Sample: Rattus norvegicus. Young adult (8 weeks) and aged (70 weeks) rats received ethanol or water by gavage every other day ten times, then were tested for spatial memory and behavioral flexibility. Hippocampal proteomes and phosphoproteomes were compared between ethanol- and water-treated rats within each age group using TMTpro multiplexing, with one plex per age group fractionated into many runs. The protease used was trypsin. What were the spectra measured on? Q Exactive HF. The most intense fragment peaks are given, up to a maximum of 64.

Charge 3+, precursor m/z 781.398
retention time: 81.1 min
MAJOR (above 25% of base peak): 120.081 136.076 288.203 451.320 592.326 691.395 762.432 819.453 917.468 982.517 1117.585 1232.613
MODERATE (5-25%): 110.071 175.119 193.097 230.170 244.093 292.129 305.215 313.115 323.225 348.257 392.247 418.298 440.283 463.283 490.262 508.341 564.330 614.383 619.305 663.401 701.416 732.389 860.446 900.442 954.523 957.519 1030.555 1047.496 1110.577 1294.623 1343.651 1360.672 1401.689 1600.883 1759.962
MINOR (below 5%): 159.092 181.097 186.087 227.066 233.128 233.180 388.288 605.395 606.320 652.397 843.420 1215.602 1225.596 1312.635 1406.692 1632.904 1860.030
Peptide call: [TMTpro]-SAEVAGYQDSIGQLESDLR - 0.99
Elemental formula: C93[13C]7H161N25[15N]2O37
Intensity explained: 74%
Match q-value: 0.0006
Protein's organism: Rattus norvegicus
Observed mass: 2341.172 Da
Residues whose order the peaks leave open: S16-D17
Peak labels: {"Imm-Y": 136.076, "y1": 175.119, "internal GQ": 186.087, "internal QD": 244.093, "y2": 288.203, "internal YQ": 292.129, "tag ion": 305.215, "b1": 392.247, "b2": 463.283, "y4": 490.262, "a3": 564.330, "b3": 592.326, "y5": 619.305, "a4": 663.401, "b4": 691.395, "y6": 732.389, "b5": 762.432, "b6": 819.453, "y7-NH3": 843.420, "y7": 860.446, "y8-NH3": 900.442, "y8": 917.468, "a7": 954.523, "b7": 982.517, "y9": 1030.555, "b8": 1110.577, "y10": 1117.585, "b9": 1225.596, "y11": 1232.613, "b10-H2O": 1294.623, "b10": 1312.635, "y12-NH3": 1343.651, "y12": 1360.672}